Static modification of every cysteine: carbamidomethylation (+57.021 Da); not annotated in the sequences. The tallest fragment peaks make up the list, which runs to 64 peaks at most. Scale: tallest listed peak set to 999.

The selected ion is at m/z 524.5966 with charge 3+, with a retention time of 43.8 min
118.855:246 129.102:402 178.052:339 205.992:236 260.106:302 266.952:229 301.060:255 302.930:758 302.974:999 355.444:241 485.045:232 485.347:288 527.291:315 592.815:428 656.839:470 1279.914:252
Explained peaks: 527.291: y10^2, 592.815: y11^2, 656.839: y12^2, 260.106: b2
Ranked matches:
1. MQQMELASGAPRPR - 60%
Measured neutral mass: 1570.768 Da

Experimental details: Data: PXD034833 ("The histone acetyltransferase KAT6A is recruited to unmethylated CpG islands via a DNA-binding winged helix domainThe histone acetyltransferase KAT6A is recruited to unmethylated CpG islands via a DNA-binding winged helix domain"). Species of origin: Homo sapiens. The sample: strain: HEK293; material: cells; extract: FLAG immunoprecipitation. The digest was prepared with trypsin. Mass spectrometer Q Exactive HF, fragmentation HCD.